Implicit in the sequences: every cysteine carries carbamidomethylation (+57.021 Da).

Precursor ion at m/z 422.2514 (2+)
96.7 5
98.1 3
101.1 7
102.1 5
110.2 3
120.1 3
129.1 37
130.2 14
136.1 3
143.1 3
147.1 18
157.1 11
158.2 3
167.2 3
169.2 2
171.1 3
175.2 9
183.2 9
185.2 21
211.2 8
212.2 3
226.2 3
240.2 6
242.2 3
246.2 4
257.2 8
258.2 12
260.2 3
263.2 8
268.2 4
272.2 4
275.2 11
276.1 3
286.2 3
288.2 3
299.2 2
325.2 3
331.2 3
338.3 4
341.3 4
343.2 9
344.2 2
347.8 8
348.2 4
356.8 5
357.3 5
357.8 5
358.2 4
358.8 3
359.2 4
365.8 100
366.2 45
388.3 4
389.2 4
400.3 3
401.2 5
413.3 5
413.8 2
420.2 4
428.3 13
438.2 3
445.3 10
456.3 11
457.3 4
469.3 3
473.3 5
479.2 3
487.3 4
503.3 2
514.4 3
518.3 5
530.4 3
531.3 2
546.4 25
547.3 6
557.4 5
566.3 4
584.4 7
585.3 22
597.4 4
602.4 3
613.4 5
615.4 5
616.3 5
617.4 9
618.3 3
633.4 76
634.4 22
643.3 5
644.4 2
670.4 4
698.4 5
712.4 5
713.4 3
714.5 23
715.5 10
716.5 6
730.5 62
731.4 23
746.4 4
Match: IPSTGIQK - 0.99
Elemental formula: C37H66N10O12
Intensity explained: 52%
Bond coverage: 7 of 7
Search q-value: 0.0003
Protein match: GTP-binding protein HSR1-related (Nmar_1534, A9A4X6)
Location: 299-306
Taxon: Nitrosopumilus maritimus
Precursor neutral mass: 842.488 Da
Residues whose order the peaks leave open: none
Peak assignments: 147.1 [y1] | 275.2 [y2] | 388.3 [y3] | 445.3 [y4] | 546.4 [y5] | 633.4 [y6] | 730.5 [y7] | 365.8 [y7 2+] | 211.2 [b2] | 456.3 [b5] | 129.1 [y1-H2O] | 257.2 [y2-H2O] | 258.2 [y2-NH3] | 615.4 [y6-H2O] | 616.3 [y6-NH3] | 712.4 [y7-H2O] | 438.2 [b5-H2O] | 183.2 [a2] | 428.3 [y4-NH3 or a5] | 457.3 [b5 isotope] | 547.3 [y5 isotope] | 634.4 [y6 isotope] | 731.4 [y7 isotope]

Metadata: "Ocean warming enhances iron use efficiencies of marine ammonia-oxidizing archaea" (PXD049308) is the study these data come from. Origin (species): Nitrosopumilus maritimus SCM1. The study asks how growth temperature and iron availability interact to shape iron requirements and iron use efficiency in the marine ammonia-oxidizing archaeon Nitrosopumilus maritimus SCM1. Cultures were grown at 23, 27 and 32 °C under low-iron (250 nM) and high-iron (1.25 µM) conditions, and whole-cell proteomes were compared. Recorded for this sample: strain: SCM1; material: whole cells; medium: trace metal clean medium with 1 mM ammonia. The protease here was trypsin. Which instrument? Orbitrap Fusion. The fragment scans are low resolution (about ±0.5 m/z).